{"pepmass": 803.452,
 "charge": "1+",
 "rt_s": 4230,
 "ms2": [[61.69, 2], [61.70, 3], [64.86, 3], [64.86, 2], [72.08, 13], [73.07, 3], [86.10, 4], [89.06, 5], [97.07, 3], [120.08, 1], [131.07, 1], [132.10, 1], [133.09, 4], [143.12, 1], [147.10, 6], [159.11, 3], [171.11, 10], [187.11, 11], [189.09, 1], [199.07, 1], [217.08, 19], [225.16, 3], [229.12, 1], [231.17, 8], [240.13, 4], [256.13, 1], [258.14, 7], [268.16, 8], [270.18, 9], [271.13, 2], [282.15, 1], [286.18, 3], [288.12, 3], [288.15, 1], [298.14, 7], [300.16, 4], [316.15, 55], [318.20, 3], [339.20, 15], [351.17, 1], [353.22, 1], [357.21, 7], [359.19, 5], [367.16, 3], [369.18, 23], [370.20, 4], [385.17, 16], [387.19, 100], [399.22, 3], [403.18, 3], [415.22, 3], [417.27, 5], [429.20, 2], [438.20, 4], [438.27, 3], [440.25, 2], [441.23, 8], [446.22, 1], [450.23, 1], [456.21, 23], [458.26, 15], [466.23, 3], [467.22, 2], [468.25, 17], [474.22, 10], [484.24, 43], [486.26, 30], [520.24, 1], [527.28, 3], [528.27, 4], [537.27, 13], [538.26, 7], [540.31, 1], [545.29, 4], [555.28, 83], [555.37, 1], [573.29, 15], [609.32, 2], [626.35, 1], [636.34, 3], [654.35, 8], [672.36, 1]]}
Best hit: SEVAVSVL - confident, 99%
PTMs: none | Formula: C35H62N8O13 | Backbone bonds with an ion: 6 of 7 | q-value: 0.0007 | Taxon: Homo sapiens | Neutral mass: 802.445 Da
Fragment assignments:
m/z 132.10: y1
m/z 231.17: y2
m/z 318.20: y3
m/z 417.27: y4
m/z 217.08: b2
m/z 316.15: b3
m/z 387.19: b4
m/z 486.26: b5
m/z 573.29: b6
m/z 672.36: b7
m/z 369.18: b4-H2O
m/z 468.25: b5-H2O
m/z 555.28: b6-H2O
m/z 654.35: b7-H2O
m/z 189.09: a2
m/z 288.15: a3
m/z 359.19: a4
m/z 458.26: a5
m/z 545.29: a6
m/z 143.12: internal VA-CO
m/z 159.11: internal VS-CO
m/z 171.11: internal VA
m/z 187.11: internal VS
m/z 229.12: internal EV
m/z 240.13: internal AVS-H2O
m/z 258.14: internal AVS
m/z 268.16: internal VSV-H2O
m/z 270.18: internal VAV
m/z 282.15: internal EVA-H2O
m/z 286.18: internal VSV
m/z 300.16: internal EVA
m/z 357.21: internal VAVS
m/z 399.22: internal EVAV
m/z 72.08: imm V
m/z 86.10: imm L/I

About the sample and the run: The sample was prepared from Homo sapiens. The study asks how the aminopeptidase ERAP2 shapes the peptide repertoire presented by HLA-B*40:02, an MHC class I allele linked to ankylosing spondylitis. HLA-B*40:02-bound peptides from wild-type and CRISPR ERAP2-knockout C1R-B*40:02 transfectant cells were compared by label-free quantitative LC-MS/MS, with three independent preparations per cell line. Recorded for this sample: strain: HMy2.C1R transfected with HLA-B*40:02; material: B lymphoblastoid cells; extract: HLA class I-bound peptides (W6/32 immunoaffinity, acid elution). Enzyme: none (no digestion step). MS instrument: Q Exactive | fragmentation: HCD.